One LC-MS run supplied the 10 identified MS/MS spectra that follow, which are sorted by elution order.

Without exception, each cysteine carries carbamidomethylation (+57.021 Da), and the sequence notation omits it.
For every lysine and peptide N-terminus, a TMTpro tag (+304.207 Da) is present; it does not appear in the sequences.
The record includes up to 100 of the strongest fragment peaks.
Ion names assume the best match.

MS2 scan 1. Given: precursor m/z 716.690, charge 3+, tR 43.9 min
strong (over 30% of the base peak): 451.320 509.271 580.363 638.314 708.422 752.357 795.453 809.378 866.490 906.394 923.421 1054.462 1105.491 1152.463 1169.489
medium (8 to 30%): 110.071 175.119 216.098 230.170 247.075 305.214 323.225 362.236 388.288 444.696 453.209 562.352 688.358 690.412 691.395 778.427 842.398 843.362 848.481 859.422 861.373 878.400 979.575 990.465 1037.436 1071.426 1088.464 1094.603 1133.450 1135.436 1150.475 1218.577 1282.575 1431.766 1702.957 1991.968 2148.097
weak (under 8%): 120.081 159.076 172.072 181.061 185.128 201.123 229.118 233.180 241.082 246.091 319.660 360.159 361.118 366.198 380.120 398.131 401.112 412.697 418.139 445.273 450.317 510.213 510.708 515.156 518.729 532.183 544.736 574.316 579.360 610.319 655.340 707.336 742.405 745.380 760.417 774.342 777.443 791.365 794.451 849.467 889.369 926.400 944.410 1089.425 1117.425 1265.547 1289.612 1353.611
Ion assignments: y1 +K 451.320, y2 +E 580.363, y3 +Q 708.422, y4 +S 795.453, y5 +A 866.490, y6 +L 979.575, y7 +D 1094.603, b1 +G 362.236, b2 +M[Oxidation] 509.271, b3 +E 638.314, b4 +N 752.357, b5 +G 809.378, b6 +N 923.421, b7 +M 1054.462, b8 +D 1169.489, b9 +L 1282.575, b10 +A 1353.611, y2-H2O 562.352, y3-H2O 690.412, y3-NH3 691.395, y4-H2O 777.443, y4-NH3 778.427, y5-H2O 848.481, y5-NH3 849.467, b2-CH4SO 445.273, b3-CH4SO 574.316, b4-CH4SO 688.358, b5-CH4SO 745.380, b5-H2O 791.365, b6-CH4SO 859.422, b6-NH3 906.394, b7-CH4SO 990.465, b7-NH3 1037.436, b8-CH4SO 1105.491, b8-NH3 1152.463, b9-CH4SO 1218.577, b9-NH3 1265.547, b10-CH4SO 1289.612, a3 610.319, internal AS 159.076, internal NG 172.072, internal LA 185.128, internal DL-CO 201.123, internal SQ 216.098, internal DL 229.118, internal NM 246.091, internal MD 247.075, internal MDL 360.159, internal NMD 361.118, internal GNMD 418.139, tag ion 305.214
Leading candidate: GM[Oxidation]ENGNMDLASQEK
How sure: 0.99
PTMs: oxidation on M2
Residues the ladder does not order: none

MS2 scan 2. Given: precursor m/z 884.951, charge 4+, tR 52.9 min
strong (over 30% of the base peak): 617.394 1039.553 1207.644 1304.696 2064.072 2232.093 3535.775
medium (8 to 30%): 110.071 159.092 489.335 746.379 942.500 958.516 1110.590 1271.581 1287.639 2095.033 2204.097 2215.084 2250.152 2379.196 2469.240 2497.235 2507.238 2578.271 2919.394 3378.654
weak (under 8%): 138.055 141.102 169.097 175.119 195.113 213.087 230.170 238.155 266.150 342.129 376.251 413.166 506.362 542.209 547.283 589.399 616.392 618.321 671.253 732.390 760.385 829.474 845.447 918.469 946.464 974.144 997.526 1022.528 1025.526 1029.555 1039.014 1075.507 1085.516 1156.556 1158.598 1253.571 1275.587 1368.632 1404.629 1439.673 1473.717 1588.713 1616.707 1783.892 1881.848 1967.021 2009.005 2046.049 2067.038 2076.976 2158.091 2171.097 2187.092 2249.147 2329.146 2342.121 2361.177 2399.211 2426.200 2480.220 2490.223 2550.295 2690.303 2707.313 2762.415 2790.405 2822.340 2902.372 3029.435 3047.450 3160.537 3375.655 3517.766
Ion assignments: y1 +R 175.119, y5 547.283, y6 +A 618.321, y7 +Q 746.379, y8 +V 845.447, y9 +P 942.500, y10 +P 1039.553, y11 +A 1110.590, y12 +P 1207.644, y13 +P 1304.696, y19 1967.021, y20 +P 2064.072, y21 +W 2250.152, y22 +E 2379.196, y27+++ 974.144, b1 +A 376.251, b2 +L 489.335, b3 +Q 617.394, b5 +PD 829.474, b6 +E 958.516, b7 +A 1029.555, b8 +E 1158.598, b9 +E 1287.639, b10 +W 1473.717, b13 +PGR 1783.892, b15 +PQ 2009.005, y10-NH3 1022.528, y20-H2O 2046.049, y22-H2O 2361.177, y23-H2O 2490.223, y25-H2O 2690.303, y27-H2O 2902.372, b17-H2O 2215.084, b20-H2O 2480.220, b21-NH3 2578.271, a3 589.399, internal PA-CO 141.102, internal PA 169.097, internal PP 195.113, internal PD 213.087, internal PPA 266.150, internal PDE 342.129, internal PDEA 413.166, internal PDEAE 542.209, internal PDEAEE 671.253, imm. H 110.071, imm. W 159.092
Leading candidate: ALQPDEAEEWPGRPQSHPPAPPVQAPSTSR
How sure: 0.99
PTMs: only the fixed ones
Residues the ladder does not order: P4-D5, G12-R13, P14-Q15, S16-H17, P26-S29

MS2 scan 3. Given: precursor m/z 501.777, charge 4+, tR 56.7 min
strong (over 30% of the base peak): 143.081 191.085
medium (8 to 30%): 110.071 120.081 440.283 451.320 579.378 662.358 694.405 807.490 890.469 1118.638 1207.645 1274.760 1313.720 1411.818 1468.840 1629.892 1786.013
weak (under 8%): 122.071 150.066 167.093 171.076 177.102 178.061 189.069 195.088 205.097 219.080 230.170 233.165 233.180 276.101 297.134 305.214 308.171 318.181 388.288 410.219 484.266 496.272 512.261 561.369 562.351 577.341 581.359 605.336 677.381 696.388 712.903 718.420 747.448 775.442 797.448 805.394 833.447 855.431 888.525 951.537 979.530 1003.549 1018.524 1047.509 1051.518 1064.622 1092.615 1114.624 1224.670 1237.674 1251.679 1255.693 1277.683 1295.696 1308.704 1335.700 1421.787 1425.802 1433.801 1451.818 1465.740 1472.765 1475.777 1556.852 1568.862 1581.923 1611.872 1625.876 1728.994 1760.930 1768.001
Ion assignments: y1 +K 451.320, y2 +Q 579.378, y3 +D 694.405, y4 +L 807.490, y9++ 712.903, y2-H2O 561.369, y2-NH3 562.351, y3-NH3 677.381, imm. H 110.071, imm. F 120.081, tag ion 305.214
Leading candidate: SMGFIGHYLDQK
How sure: 0.90
PTMs: only the fixed ones
Residues the ladder does not order: S1-G3, F4-Y8

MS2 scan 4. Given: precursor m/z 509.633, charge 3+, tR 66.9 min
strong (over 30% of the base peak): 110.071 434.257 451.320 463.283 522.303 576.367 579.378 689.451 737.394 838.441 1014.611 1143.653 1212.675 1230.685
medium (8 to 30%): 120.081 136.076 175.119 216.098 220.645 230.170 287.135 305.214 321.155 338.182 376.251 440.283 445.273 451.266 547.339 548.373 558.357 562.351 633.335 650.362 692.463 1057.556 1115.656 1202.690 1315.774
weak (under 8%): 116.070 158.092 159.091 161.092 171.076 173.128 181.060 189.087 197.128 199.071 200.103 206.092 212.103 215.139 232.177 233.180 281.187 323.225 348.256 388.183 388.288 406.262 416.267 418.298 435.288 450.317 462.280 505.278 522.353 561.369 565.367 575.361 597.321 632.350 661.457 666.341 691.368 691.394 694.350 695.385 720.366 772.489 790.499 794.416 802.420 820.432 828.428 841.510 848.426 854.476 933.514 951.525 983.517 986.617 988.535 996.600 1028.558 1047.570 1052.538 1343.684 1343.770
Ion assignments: y1 +R 175.119, y2 +Y 338.182, y3 +L 451.266, y4 +A 522.303, y5 +Q 650.362, y6 +S 737.394, y7 +T 838.441, y8 +L 951.525, b1 +A 376.251, b2 +S 463.283, b3 +L 576.367, b4 +L 689.451, b5 +T 790.499, y1-NH3 158.092, y2-NH3 321.155, y4-NH3 505.278, y5-NH3 633.335, y6-NH3 720.366, y7-H2O 820.432, y8-H2O 933.514, b2-H2O 445.273, b3-H2O 558.357, b5-H2O 772.489, a1 348.256, a2 435.288, a3 548.373, a4 661.457, internal TS-CO 161.092, internal TS-H2O 171.076, internal TS 189.087, internal LT-H2O 197.128, internal QA 200.103, internal LT 215.139, internal SQ 216.098, internal SQA 287.135, internal TSQA 388.183, imm. Y 136.076, tag ion 305.214
Leading candidate: ASLLTSQALYR
How sure: 0.99
PTMs: only the fixed ones
Residues the ladder does not order: none

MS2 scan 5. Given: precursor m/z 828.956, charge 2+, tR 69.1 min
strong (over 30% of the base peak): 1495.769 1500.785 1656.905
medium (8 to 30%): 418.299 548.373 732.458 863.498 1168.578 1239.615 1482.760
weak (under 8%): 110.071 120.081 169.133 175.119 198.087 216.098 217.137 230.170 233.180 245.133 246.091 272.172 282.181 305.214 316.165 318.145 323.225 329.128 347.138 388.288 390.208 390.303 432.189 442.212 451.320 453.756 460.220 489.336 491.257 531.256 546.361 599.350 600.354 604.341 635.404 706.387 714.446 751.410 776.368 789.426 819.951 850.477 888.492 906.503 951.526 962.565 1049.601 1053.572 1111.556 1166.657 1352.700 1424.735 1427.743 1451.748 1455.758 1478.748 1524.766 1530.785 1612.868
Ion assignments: y1 +R 175.119, y4 +GAS 390.208, y5 +T 491.257, y6 +I 604.341, y7 +F 751.410, y8 +V 850.477, y9 +T 951.526, y10 +C 1111.556, y11 +G 1168.578, y12 +A 1239.615, b1 +L 418.299, b2 +A 489.336, b3 +G 546.361, b4 +C 706.387, b6 +TV 906.503, b7 +F 1053.572, b8 +I 1166.657, y3-NH3 316.165, b5-H2O 789.426, b6-H2O 888.492, a1 390.303, parent-H2O++ 819.951, parent 1656.905, imm. F 120.081, tag ion 305.214
Leading candidate: LAGCTVFITGASR
How sure: 0.99
PTMs: only the fixed ones
Residues the ladder does not order: G10-S12

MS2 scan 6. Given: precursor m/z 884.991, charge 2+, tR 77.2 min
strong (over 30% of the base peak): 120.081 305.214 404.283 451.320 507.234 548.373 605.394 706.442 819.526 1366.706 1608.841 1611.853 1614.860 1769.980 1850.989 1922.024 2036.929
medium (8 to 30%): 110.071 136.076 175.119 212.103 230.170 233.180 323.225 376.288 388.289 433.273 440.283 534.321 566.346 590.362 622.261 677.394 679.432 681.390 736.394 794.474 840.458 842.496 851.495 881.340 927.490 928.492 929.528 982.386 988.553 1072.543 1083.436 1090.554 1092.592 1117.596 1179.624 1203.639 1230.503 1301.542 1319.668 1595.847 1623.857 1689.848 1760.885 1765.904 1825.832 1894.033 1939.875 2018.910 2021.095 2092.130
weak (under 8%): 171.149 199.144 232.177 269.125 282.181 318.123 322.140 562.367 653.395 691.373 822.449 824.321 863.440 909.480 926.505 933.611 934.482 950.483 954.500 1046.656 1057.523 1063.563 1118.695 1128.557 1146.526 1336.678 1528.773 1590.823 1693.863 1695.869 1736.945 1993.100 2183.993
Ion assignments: y1 +K 451.320, y2 +D 566.346, y3 +L 679.432, y4 +Y 842.496, y5 +S 929.528, y6 +Y 1092.592, y7 +S 1179.624, b1 +V 404.283, b2 +W 590.362, b3 +S 677.394, b4 +Y 840.458, b5 +S 927.490, b6 +Y 1090.554, b7 +L 1203.639, b4-H2O 822.449, b5-H2O 909.480, b6-H2O 1072.543, a1 376.288, a2 562.367, imm. Y 136.076, tag ion 305.214, b5 iso1 928.492
Leading candidate: VWSYSYLDK
How sure: 0.99
PTMs: only the fixed ones
Residues the ladder does not order: none

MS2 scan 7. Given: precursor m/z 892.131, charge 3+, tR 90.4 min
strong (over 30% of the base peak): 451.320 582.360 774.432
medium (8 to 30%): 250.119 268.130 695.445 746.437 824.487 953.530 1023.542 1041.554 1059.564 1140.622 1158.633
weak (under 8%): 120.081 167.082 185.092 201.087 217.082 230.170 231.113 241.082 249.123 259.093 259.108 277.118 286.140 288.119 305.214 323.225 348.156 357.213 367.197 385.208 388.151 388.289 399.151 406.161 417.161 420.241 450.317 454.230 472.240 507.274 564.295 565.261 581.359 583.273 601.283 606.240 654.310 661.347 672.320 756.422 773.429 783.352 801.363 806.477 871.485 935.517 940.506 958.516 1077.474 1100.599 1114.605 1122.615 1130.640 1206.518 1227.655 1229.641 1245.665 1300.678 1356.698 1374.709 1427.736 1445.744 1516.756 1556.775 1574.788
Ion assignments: y1 +K 451.320, y2 +M 582.360, y3 +I 695.445, y4 +E 824.487, y5 +E 953.530, y6 +F 1100.599, y7 +E 1229.641, y8 +A 1300.678, y10 +SE 1516.756, b1 +D 420.241, b2 +S 507.274, b3 +G 564.295, b4 +P 661.347, b5 +L 774.432, b6 +P 871.485, b7 +S 958.516, b8 +T 1059.564, b9 +V 1158.633, b10 +S 1245.665, b11 +E 1374.709, b12 +A 1445.744, b13 +E 1574.788, y4-H2O 806.477, y5-H2O 935.517, b5-H2O 756.422, b7-H2O 940.506, b8-H2O 1041.554, b9-H2O 1140.622, b10-H2O 1227.655, b11-H2O 1356.698, b12-H2O 1427.736, b13-H2O 1556.775, a5 746.437, a9 1130.640, internal PS-H2O 167.082, internal PS 185.092, internal EA 201.087, internal SE 217.082, internal EE-H2O 241.082, internal EF-CO 249.123, internal EE 259.093, internal EF-H2O 259.108, internal PST-H2O 268.130, internal EF 277.118, internal PST 286.140, internal SEA 288.119, internal AEF 348.156, internal PSTV 385.208, internal EFE-H2O 388.151, internal EFE 406.161, internal SEAE 417.161, internal PSTVS 472.240, internal PSTVSE 601.283, imm. F 120.081, tag ion 305.214
Leading candidate: DSGPLPSTVSEAEFEEIMK
How sure: 0.99
PTMs: only the fixed ones
Residues the ladder does not order: none

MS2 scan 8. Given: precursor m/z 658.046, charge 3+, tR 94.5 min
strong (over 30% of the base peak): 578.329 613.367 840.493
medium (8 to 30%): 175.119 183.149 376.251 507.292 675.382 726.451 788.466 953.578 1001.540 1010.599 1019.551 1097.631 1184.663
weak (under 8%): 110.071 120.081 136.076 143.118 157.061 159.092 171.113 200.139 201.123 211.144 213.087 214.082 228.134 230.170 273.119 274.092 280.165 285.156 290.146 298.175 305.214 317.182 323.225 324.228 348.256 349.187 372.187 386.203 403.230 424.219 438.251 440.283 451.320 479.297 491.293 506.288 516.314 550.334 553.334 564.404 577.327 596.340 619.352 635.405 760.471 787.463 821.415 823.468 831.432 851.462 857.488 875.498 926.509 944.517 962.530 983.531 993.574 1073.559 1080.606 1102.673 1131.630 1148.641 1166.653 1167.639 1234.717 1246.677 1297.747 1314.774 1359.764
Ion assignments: y1 +R 175.119, y2 +D 290.146, y3 +L 403.230, y4 +L 516.314, y5 +P 613.367, y6 +L 726.451, y7 +N 840.493, y8 +I 953.578, y9 +G 1010.599, y10 +S 1097.631, y11 +S 1184.663, y12 +L 1297.747, b1 +A 376.251, b2 +M 507.292, b3 +A 578.329, b4 +P 675.382, b5 +L 788.466, b6 +S 875.498, b7 +S 962.530, b8 +G 1019.551, b10 +IN 1246.677, b11 +L 1359.764, y2-NH3 273.119, y3-NH3 386.203, y5-NH3 596.340, y7-NH3 823.468, y9-NH3 993.574, y10-NH3 1080.606, y11-H2O 1166.653, y11-NH3 1167.639, b6-H2O 857.488, b7-H2O 944.517, b8-H2O 1001.540, a1 348.256, a2 479.297, a3 550.334, a5 760.471, internal GI-CO 143.118, internal GI 171.113, internal PL-CO 183.149, internal IN-CO 200.139, internal LS 201.123, internal PL 211.144, internal IN 228.134, internal PLS-H2O 280.165, internal GIN 285.156, internal PLS 298.175, internal LPL 324.228, internal SGIN 372.187, tag ion 305.214
Leading candidate: AMAPLSSGINLPLLDR
How sure: 0.99
PTMs: only the fixed ones
Residues the ladder does not order: none

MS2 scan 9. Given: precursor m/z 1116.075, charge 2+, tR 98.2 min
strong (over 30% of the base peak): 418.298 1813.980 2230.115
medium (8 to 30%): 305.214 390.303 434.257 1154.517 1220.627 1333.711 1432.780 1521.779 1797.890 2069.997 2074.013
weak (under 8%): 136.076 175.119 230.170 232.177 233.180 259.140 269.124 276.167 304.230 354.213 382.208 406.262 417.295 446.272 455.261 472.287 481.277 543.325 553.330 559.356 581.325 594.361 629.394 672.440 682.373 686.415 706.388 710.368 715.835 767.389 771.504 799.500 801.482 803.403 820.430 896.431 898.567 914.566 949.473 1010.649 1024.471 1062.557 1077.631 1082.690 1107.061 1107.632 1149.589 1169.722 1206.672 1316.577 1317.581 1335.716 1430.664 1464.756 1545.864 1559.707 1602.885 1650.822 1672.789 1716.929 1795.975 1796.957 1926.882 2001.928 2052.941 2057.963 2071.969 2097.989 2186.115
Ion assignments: y1 +R 175.119, y2 +T 276.167, y4 +GI 446.272, y5 +L 559.356, y6 +I 672.440, y7 +E 801.482, y8 +L 914.566, y9 +Y 1077.631, y10 +E 1206.672, y11 +E 1335.716, y12 +E 1464.756, y13 +G 1521.779, y14 +E 1650.822, y15 +F 1797.890, b1 +E 434.257, b2 +F 581.325, b3 +E 710.368, b4 +G 767.389, b5 +E 896.431, b7 +EE 1154.517, b8 +Y 1317.581, b9 +L 1430.664, b10 +E 1559.707, b11 +I 1672.789, y2-NH3 259.140, a1 406.262, a2 553.330, a3 682.373, parent-H2O++ 1107.061, imm. Y 136.076, tag ion 305.214
Leading candidate: EFEGEEEYLEILGITR
How sure: 0.99
PTMs: only the fixed ones
Residues the ladder does not order: G13-I14

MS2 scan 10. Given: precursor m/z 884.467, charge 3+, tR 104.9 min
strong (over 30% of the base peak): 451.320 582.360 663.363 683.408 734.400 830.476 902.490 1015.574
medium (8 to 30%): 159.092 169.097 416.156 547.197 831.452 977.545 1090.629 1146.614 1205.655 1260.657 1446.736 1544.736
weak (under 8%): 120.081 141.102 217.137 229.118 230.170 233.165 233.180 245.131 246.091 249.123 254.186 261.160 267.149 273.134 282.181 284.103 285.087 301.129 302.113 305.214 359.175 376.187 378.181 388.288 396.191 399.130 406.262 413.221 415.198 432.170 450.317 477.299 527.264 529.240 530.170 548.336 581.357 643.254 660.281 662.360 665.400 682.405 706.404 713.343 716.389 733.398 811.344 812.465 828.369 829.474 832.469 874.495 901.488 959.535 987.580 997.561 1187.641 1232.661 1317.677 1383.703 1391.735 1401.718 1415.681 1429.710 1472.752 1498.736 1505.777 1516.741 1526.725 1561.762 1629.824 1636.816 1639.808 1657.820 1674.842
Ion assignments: y1 +K 451.320, y2 +M 582.360, y3 +T 683.408, y4 +F 830.476, y5 +F 977.545, y6 +L 1090.629, y7 +D 1205.655, y8 +W 1391.735, y9 +N 1505.777, y10 +M 1636.816, b1 +T 406.262, b2 +A 477.299, b3 +A 548.336, b4 +D 663.363, b5 +A 734.400, b6 +P 831.452, b7 +A 902.490, b8 +I 1015.574, b9 +M 1146.614, b10 +N 1260.657, b11 +W 1446.736, b12 +D 1561.762, b13 +L 1674.842, y3-H2O 665.400, y4-H2O 812.465, y5-H2O 959.535, y7-H2O 1187.641, b5-H2O 716.389, b8-H2O 997.561, b11-NH3 1429.710, b12-NH3 1544.736, b13-NH3 1657.820, a5 706.404, a7 874.495, a8 987.580, a10 1232.661, internal AP-CO 141.102, internal AP 169.097, internal IM-CO 217.137, internal DL 229.118, internal LF-CO 233.165, internal IM 245.131, internal MN 246.091, internal FT 249.123, internal LF 261.160, internal NW-CO 273.134, internal PAI 282.181, internal NW 301.129, internal WD 302.113, internal IMN 359.175, internal DLF 376.187, internal FFT-H2O 378.181, internal FFT 396.191, internal PAIM 413.221, internal WDL 415.198, internal NWD 416.156, internal MNW 432.170, internal PAIMN 527.264, internal NWDL 529.240, internal MNWD 547.197, internal PAIMNW 713.343, imm. F 120.081, imm. W 159.092, tag ion 305.214
Leading candidate: TAADAPAIMNWDLFFTMK
How sure: 0.99
PTMs: only the fixed ones
Residues the ladder does not order: none

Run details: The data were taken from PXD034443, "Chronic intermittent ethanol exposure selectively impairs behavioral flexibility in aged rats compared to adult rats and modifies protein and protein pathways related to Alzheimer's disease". This one is from Rattus norvegicus. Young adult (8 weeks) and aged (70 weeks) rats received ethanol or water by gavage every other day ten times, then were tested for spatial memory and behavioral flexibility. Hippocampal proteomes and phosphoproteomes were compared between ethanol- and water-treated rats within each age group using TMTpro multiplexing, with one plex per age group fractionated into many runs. Recorded for this sample: material: hippocampus; time: young adult (8 weeks old at start); tmt mix: ethanol gavage and water gavage rats; fraction: 15. Digest: trypsin. Analysis was carried out on Q Exactive HF.